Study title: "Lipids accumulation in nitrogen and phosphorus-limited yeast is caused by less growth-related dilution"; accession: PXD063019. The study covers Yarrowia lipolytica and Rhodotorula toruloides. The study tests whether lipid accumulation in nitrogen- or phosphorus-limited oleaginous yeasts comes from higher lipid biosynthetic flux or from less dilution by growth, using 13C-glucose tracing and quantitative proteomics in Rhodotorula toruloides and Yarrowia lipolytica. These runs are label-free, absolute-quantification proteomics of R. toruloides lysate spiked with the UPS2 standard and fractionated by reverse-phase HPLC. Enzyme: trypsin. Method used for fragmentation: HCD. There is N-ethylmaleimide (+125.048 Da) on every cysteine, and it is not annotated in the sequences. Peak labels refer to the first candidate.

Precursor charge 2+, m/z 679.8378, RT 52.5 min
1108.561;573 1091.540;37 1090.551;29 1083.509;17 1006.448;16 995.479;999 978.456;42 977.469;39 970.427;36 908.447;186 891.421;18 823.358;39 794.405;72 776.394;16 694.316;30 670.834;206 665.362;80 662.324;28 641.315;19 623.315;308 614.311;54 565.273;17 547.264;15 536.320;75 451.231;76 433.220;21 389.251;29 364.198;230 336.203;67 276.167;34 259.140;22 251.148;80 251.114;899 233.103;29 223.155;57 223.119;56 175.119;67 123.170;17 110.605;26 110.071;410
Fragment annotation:
110.071 imm H
175.119 y(1)
223.119 a(2)
223.155 internal-HL-28
233.103 b(2)-18
251.114 b(2)
251.148 internal-HL
259.140 y(2)-17
276.167 y(2)
336.203 a(3)
364.198 b(3)
389.251 y(3)
433.220 b(4)-18
451.231 b(4)
536.320 y(4)
547.264 b(5)-18
565.273 b(5)
614.311 y(10)-18(2+)
623.315 y(10)(2+)
665.362 y(5)
670.834 parent-18(2+)
694.316 b(6)
776.394 y(6)-18
794.405 y(6)
823.358 b(7)
891.421 y(7)-17
908.447 y(7)
970.427 b(8)
977.469 y(8)-18
978.456 y(8)-17
995.479 y(8)
1083.509 b(9)
1090.551 y(9)-18
1091.540 y(9)-17
1108.561 y(9)
Matches:
* [+42.0106]-AHLSNEEFLTR (near certain, 99%)
Mods: acetylation on the N-terminus; Formula: C59H91N17O20; Calculated mass: 1357.6626 Da; Intensity explained: 98%; Backbone bonds with an ion: 10 of 10; Precursor neutral mass: 1357.661 Da; Order not fixed by the main ion series: none